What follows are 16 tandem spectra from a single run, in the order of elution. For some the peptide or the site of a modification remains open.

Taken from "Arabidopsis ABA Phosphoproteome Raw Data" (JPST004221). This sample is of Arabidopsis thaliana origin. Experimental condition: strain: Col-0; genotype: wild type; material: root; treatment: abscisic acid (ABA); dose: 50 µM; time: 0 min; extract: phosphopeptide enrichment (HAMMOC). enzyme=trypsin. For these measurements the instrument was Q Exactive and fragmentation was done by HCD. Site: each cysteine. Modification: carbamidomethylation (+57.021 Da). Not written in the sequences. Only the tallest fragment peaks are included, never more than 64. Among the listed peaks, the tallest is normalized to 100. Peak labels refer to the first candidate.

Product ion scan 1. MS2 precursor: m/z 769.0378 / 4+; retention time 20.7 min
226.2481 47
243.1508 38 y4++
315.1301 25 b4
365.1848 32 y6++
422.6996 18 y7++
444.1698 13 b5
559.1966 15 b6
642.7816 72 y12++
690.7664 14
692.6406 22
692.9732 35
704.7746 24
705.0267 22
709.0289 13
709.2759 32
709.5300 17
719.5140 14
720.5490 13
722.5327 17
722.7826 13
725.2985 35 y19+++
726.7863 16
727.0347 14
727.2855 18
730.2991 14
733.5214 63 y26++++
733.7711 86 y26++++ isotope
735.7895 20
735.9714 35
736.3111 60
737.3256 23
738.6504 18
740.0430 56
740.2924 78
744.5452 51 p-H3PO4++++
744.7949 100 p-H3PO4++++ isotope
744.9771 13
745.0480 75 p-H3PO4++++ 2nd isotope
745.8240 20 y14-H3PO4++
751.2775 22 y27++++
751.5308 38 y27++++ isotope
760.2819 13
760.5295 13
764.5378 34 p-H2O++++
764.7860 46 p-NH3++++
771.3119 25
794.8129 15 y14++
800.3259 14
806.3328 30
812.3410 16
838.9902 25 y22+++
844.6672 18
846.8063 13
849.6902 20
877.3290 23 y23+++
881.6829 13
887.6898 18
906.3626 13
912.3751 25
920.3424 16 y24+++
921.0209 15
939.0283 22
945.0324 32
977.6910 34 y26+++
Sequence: AAGDEDSSS(+79.97)PHVHDHS(+79.97)PNGGDDEDGRPR (prob. 40%); or AAGDEDSS(+79.97)S(+79.97)PHVHDHSPNGGDDEDGRPR (prob. 10%); or AAGDEDS(+79.97)SSPHVHDHS(+79.97)PNGGDDEDGRPR (prob. 10%); or AAGDEDSS(+79.97)SPHVHDHS(+79.97)PNGGDDEDGRPR (prob. 10%); or something unlisted (prob. 30%)
The peaks do not settle the modification site.

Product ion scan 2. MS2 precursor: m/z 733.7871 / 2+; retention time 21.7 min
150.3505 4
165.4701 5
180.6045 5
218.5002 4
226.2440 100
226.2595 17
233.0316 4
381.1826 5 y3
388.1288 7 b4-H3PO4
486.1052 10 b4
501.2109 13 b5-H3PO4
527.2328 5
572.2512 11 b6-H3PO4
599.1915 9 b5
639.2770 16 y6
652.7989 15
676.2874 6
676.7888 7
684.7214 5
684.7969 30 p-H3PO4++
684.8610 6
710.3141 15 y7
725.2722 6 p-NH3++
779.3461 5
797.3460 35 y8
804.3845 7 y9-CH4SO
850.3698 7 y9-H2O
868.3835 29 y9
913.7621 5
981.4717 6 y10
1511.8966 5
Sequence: M(+15.99)S(+79.97)GNLASAGSNSM(+15.99)K (prob. 90%)
Modified residues: oxidation on M1, phosphorylation on S2 and oxidation on M13
Backbone bonds with an ion: 6 of 13
Organism: Arabidopsis thaliana
Order taken from the database: M1-N4, G9-N11, S12-K14

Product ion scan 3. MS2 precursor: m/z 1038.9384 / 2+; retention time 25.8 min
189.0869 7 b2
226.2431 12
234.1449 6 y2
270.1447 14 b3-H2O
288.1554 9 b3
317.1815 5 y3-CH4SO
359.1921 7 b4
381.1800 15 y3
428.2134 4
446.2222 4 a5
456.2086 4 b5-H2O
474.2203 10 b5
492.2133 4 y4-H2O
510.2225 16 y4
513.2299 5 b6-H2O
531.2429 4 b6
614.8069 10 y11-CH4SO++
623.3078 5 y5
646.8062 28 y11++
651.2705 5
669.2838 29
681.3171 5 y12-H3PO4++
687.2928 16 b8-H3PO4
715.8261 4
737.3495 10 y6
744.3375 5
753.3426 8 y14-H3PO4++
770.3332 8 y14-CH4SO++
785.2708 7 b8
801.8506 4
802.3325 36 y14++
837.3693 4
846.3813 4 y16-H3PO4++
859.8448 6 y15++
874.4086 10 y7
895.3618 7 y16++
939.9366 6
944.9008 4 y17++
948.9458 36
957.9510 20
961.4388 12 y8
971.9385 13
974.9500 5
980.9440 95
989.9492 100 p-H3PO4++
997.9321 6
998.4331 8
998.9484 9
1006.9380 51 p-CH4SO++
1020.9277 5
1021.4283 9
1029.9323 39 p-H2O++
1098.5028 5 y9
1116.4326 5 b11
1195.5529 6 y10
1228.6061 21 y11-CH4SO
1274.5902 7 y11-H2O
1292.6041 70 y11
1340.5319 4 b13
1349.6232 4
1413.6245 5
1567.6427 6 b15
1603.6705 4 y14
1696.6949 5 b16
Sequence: TSVADGSS(+79.97)PPHSHNIEM(+15.99)SK (prob. 98%)
Modified residues: phosphorylation on S8 and oxidation on M17
Backbone bonds with an ion: 15 of 18
Organism: Arabidopsis thaliana
Order taken from the database: T1-S2, S7-S8, S18-K19

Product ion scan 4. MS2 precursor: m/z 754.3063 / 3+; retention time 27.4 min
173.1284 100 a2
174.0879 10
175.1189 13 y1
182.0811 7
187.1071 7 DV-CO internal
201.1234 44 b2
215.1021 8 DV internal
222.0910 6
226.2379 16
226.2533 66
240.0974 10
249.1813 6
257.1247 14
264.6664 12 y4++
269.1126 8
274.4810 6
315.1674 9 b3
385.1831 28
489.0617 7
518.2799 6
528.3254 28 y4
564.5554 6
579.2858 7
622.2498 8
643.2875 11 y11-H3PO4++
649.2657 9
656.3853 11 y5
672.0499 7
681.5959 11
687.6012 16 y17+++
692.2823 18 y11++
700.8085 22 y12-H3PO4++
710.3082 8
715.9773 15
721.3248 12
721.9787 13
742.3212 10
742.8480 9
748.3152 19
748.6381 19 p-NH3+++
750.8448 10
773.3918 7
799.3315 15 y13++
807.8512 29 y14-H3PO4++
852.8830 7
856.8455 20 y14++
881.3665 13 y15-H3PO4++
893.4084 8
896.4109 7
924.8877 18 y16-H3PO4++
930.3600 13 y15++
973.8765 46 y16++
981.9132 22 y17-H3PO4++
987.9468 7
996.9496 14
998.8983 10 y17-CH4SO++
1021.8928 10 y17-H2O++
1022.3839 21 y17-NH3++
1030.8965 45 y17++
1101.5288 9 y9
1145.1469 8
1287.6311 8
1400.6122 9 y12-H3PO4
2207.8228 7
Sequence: SLNSM(+15.99)DVDS(+79.97)DSENDQPQKR (prob. 95%)
Modified residues: oxidation on M5 and phosphorylation on S9
Backbone bonds with an ion: 10 of 18
Order taken from the database: S1-L2, V7-D8, S9-D10, S11-D14, P16-K18

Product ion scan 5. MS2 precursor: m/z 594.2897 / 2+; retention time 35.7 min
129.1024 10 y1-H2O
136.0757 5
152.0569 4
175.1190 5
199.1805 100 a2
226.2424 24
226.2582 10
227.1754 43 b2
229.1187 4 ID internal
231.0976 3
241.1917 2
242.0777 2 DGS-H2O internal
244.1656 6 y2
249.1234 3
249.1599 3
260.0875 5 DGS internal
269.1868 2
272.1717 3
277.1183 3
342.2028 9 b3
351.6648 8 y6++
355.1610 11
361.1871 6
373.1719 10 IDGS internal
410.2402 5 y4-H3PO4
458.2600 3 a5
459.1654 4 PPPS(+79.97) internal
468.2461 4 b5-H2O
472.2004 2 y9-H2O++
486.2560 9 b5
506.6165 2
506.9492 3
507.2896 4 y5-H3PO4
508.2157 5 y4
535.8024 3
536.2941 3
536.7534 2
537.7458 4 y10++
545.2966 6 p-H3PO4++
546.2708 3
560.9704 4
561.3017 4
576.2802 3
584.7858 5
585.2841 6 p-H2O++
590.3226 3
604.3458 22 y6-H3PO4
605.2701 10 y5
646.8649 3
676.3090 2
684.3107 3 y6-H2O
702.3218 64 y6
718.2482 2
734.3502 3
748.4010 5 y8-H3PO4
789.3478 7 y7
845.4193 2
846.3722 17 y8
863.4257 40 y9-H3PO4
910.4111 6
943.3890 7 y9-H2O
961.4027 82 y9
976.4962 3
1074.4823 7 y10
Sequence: IIDGSPPPS(+79.97)PK (prob. 99%)
Modified residues: phosphorylation on S9
Backbone bonds with an ion: 8 of 10
Order taken from the database: P8-S9, P10-K11

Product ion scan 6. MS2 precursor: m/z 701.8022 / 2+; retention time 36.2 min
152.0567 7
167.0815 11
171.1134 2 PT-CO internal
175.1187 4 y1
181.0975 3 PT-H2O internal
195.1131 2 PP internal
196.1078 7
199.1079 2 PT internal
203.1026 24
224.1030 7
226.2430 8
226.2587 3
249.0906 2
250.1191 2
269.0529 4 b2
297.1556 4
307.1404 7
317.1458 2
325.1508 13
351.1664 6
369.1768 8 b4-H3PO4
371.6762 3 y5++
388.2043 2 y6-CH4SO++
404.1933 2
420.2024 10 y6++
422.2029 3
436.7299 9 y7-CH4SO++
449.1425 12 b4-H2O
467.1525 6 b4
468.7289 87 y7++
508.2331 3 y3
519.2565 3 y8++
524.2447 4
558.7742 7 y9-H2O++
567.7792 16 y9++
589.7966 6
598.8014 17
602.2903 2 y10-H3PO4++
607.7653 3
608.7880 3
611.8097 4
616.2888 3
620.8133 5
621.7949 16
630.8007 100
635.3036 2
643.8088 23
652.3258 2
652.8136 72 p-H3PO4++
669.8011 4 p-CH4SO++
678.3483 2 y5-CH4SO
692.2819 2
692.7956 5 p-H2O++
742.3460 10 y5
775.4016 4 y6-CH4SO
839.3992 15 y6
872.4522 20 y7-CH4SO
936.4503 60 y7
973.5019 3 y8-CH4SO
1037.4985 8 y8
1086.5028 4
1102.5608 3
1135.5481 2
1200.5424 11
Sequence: TS(+79.97)PTPPPHWM(+15.99)R (prob. 98%)
Modified residues: phosphorylation on S2 and oxidation on M10
Backbone bonds with an ion: 7 of 10
Order taken from the database: T1-S2, P7-H8, W9-M10

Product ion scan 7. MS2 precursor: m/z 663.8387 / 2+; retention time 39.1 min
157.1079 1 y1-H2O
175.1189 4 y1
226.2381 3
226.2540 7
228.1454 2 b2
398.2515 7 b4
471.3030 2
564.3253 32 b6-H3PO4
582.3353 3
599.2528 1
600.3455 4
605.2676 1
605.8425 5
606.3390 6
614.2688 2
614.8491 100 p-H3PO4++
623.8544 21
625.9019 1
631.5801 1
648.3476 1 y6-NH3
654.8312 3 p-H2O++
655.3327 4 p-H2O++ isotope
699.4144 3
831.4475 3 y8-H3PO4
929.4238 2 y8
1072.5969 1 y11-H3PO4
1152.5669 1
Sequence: RAGLPS(+79.97)PPPAQR (prob. 90%)
Modified residues: phosphorylation on S6
Backbone bonds with an ion: 3 of 11
Order taken from the database: R1-A2, G3-L4, P5-Q11

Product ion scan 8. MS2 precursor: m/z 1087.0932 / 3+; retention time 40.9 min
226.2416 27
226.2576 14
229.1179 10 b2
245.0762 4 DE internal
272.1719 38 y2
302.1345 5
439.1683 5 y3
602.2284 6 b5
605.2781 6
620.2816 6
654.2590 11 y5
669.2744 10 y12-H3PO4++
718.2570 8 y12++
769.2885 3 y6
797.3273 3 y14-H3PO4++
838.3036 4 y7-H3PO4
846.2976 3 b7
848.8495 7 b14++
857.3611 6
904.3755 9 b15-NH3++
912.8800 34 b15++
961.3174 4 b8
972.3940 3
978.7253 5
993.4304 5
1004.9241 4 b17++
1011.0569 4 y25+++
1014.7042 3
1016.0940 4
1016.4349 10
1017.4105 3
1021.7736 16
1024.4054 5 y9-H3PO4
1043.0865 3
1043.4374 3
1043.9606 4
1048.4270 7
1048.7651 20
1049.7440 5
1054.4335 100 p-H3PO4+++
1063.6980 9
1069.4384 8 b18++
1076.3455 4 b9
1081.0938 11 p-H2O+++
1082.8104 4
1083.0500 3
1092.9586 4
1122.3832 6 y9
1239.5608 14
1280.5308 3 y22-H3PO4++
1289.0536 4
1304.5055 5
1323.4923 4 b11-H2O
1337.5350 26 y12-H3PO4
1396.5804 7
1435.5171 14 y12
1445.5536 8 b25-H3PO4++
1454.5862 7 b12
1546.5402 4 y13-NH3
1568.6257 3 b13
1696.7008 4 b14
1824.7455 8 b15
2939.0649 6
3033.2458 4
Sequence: LDEEDEDDDKHLNQQPSESVS(+79.97)DSQS(+79.97)PR (prob. 95%)
Modified residues: phosphorylation on S21 and phosphorylation on S25
Backbone bonds with an ion: 15 of 26
Order taken from the database: L1-D2, E3-D5, E6-D7, K10-L12, P16-S17, S19-S21, S23-Q24, P26-R27

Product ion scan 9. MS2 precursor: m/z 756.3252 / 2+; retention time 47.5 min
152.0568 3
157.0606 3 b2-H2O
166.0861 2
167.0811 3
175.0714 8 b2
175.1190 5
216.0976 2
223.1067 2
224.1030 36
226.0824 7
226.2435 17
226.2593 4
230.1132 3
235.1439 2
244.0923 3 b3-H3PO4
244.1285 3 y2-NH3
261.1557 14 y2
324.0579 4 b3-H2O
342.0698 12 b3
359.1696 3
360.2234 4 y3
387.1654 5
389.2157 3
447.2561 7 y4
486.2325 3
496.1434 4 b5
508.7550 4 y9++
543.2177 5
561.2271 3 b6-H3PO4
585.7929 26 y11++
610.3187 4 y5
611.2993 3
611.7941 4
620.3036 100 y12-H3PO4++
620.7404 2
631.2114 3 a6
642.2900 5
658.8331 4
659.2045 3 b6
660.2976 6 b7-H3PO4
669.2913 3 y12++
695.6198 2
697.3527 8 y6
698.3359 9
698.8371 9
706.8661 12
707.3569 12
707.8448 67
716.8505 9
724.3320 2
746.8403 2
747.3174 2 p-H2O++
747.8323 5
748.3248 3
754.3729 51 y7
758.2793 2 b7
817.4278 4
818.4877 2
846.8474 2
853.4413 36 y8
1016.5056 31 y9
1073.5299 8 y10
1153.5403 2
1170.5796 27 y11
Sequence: SSS(+79.97)PGYVGSYSVNK (prob. 99%)
Modified residues: phosphorylation on S3
Backbone bonds with an ion: 11 of 13
Order taken from the database: N13-K14

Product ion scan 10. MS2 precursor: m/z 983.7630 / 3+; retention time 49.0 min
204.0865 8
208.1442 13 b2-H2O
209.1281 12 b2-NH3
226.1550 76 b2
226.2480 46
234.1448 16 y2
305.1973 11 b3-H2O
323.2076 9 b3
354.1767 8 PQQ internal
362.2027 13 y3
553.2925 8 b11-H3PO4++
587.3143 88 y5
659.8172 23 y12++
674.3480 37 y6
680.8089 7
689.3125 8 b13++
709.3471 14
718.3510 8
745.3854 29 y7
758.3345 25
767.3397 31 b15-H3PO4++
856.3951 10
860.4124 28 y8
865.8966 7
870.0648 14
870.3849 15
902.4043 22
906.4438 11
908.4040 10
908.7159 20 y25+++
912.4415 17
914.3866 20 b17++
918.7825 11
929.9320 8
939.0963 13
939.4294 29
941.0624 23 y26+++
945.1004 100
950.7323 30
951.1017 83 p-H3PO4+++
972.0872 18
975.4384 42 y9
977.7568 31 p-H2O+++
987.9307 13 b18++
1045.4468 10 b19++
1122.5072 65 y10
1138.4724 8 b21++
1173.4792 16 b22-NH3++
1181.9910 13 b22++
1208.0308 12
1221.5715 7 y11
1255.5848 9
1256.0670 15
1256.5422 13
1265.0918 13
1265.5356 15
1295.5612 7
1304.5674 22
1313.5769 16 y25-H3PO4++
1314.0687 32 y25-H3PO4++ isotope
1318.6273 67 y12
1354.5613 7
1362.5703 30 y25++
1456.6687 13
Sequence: KPPPPPPHTSS(+79.97)SSSS(+79.97)PVFDDASPQQSK (prob. 35%); or KPPPPPPHTS(+79.97)SSSSS(+79.97)PVFDDASPQQSK (prob. 20%); or KPPPPPPHT(+79.97)SSSSSS(+79.97)PVFDDASPQQSK (prob. 10%); or KPPPPPPHTSS(+79.97)SSS(+79.97)SPVFDDASPQQSK (prob. 5%); or something unlisted (prob. 30%)
The peaks do not settle the modification site.

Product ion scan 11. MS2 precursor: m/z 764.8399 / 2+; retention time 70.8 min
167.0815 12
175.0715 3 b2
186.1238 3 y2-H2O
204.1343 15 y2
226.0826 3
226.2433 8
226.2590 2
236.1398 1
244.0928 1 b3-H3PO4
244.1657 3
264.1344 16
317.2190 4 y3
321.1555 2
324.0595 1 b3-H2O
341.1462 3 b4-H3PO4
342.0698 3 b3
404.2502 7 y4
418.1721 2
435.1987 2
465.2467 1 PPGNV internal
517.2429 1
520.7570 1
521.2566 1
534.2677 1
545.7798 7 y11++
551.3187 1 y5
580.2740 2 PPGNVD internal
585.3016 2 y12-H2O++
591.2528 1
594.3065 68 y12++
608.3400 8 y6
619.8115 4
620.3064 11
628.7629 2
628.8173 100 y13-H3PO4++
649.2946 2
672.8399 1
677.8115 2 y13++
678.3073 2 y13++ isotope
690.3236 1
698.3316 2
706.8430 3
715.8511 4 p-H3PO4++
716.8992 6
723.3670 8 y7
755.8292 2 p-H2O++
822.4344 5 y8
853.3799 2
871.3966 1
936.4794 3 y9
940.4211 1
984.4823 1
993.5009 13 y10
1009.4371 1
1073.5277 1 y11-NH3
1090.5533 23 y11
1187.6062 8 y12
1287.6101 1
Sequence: SSS(+79.97)PPGNVDGFSIGK (prob. 99%)
Modified residues: phosphorylation on S3
Backbone bonds with an ion: 12 of 14
Organism: Arabidopsis thaliana
Order taken from the database: G14-K15

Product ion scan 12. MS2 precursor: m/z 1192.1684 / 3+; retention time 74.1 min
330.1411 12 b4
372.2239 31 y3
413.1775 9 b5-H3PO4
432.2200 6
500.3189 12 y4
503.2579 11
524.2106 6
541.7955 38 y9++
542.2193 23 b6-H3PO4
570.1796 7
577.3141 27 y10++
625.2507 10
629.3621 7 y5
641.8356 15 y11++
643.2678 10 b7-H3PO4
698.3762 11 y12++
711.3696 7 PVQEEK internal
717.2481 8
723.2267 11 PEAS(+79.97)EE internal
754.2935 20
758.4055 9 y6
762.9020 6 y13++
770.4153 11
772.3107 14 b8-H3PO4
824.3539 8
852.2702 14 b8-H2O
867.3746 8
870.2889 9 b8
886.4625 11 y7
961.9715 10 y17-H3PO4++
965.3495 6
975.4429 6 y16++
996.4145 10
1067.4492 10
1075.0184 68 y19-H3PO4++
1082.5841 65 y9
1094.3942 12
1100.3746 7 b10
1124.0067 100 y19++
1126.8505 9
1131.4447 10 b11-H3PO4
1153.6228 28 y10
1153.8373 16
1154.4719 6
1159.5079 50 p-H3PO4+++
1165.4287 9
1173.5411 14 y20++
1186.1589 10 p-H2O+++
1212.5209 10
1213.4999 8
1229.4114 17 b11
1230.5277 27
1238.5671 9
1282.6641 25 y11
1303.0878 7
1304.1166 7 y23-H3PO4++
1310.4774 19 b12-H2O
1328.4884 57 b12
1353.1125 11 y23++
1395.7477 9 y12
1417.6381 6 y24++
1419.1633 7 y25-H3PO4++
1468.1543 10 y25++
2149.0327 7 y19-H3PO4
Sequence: TGGNT(+79.97)ETETEEVPEAS(+79.97)EEEIEAPVQEEKPQK (prob. 85%); or T(+79.97)GGNTETETEEVPEAS(+79.97)EEEIEAPVQEEKPQK (prob. 15%)
The peaks do not settle the modification site.
Modified residues: phosphorylation on T5 and phosphorylation on S16
Backbone bonds with an ion: 18 of 30
Order taken from the database: T1-N4, T5-E6, T9-E10, P13-A15, S16-E18, P23-V24, P29-K31

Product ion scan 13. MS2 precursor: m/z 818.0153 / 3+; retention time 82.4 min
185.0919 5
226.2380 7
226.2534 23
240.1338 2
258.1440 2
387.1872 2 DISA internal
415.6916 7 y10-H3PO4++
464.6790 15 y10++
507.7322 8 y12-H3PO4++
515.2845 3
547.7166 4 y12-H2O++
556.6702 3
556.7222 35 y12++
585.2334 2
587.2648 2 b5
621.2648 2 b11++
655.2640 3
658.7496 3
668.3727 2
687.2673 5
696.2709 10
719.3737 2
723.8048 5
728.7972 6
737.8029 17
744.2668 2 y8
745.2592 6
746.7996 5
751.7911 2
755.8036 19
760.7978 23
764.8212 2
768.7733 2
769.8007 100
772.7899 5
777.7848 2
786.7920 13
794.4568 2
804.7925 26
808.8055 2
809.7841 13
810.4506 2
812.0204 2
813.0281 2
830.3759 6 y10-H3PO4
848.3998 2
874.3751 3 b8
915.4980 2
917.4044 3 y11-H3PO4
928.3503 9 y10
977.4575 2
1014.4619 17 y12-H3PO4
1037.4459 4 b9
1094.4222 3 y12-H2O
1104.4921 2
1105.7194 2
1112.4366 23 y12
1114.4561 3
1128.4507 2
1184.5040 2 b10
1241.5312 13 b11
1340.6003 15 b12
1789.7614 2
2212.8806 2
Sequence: DKDDISAEYFGVPSPSGSGSS(+79.97)GGR (prob. 35%); or DKDDISAEYFGVPSPSGSGS(+79.97)SGGR (prob. 30%); or DKDDISAEYFGVPSPSGS(+79.97)GSSGGR (prob. 20%)
The peaks do not settle the modification site.

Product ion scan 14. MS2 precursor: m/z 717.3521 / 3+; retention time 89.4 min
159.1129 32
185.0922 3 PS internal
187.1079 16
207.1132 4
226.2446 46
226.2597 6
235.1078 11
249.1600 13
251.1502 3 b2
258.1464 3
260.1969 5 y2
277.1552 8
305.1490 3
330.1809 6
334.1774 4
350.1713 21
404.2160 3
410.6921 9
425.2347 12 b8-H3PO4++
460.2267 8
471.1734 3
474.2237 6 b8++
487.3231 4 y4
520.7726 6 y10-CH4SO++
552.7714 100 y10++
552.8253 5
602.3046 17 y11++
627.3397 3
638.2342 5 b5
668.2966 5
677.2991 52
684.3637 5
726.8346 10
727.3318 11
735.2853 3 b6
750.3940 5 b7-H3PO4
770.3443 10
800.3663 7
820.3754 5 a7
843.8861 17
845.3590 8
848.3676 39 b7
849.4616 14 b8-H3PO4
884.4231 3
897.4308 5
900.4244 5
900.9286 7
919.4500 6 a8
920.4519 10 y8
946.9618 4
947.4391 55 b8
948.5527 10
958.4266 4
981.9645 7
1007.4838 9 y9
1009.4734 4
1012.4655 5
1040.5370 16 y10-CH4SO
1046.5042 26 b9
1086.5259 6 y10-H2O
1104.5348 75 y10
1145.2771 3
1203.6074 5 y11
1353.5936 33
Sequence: IHYS(+79.97)GPLVVPSGNM(+15.99)DQVLK (prob. 98%)
Modified residues: phosphorylation on S4 and oxidation on M14
Backbone bonds with an ion: 10 of 18
Order taken from the database: I1-H2, Y3-G5, G12-D15, Q16-V17, L18-K19

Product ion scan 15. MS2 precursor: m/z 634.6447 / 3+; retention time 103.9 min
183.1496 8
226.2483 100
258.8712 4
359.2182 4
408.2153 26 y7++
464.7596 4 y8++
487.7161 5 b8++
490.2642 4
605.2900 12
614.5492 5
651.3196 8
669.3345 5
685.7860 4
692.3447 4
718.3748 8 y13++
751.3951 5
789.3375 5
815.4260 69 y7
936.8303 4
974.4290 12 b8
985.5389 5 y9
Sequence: RYM(+15.99)GT(+79.97)IVGISDLDPLR (prob. 55%); or RY(+79.97)M(+15.99)GTIVGISDLDPLR (prob. 35%)
The peaks do not settle the modification site.

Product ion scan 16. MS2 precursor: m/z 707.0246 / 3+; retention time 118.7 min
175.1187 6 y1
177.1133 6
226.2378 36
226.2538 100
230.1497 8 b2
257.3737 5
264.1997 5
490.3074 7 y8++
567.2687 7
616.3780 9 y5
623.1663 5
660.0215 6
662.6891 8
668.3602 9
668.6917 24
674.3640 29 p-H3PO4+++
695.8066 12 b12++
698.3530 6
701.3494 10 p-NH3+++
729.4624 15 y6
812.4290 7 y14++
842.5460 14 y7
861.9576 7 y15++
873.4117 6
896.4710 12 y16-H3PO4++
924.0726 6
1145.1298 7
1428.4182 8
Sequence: KTS(+79.97)VDDQASQHLLSLLQR (prob. 80%); or KTSVDDQAS(+79.97)QHLLSLLQR (prob. 5%)
The peaks do not settle the modification site.